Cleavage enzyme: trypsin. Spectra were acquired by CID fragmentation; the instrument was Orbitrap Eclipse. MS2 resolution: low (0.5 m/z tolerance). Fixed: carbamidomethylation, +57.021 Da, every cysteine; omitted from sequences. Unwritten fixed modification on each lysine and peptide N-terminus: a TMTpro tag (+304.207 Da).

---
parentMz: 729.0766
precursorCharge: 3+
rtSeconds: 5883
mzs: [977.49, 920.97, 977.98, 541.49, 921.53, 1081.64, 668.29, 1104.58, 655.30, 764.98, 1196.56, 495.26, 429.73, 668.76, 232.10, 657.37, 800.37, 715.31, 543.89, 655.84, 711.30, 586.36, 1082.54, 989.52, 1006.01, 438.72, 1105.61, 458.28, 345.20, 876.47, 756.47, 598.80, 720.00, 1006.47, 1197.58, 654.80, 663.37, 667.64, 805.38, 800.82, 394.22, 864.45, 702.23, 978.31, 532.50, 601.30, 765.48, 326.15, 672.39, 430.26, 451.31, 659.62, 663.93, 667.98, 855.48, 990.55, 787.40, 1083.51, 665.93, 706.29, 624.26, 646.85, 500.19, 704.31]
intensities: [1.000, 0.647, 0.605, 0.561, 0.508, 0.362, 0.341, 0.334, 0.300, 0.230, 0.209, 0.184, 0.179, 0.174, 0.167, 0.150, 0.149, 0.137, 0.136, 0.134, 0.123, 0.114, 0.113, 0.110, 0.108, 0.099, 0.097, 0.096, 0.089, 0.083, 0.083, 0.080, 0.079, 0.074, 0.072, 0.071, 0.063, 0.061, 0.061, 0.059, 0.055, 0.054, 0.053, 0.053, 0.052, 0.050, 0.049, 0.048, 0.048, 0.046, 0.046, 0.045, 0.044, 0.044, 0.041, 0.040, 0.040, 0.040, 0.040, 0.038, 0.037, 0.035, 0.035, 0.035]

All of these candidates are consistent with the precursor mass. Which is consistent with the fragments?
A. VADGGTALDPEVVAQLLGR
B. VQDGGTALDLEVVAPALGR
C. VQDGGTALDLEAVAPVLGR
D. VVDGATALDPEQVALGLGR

A, i.e. VADGGTALDPEVVAQLLGR. How many b and y ions match? 17 for A, 4 for B, 6 for C and 4 for D.

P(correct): 99%
Fragment assignments: 232.10 y2, 345.20 y3, 458.28 y4, 586.36 y5, 657.37 y6, 756.47 y7, 855.48 y8, 1081.64 y10, 541.49 y10(2+), 1196.56 y11, 598.80 y11(2+), 655.30 y12(2+), 704.31 b5, 805.38 b6, 876.47 b7, 438.72 b7(2+), 989.52 b8, 495.26 b8(2+), 1104.58 b9, 601.30 b10(2+), 665.93 b11(2+), 715.31 b12(2+), 764.98 b13(2+), 800.37 b14(2+), 864.45 b15(2+), 920.97 b16(2+), 977.49 b17(2+), 1006.01 b18(2+), 787.40 b6-H2O, 543.89 b9-H2O(2+), 990.55 b8 M+1, 1082.54 y10 M+1, 1105.61 b9 M+1, 1197.58 y11 M+1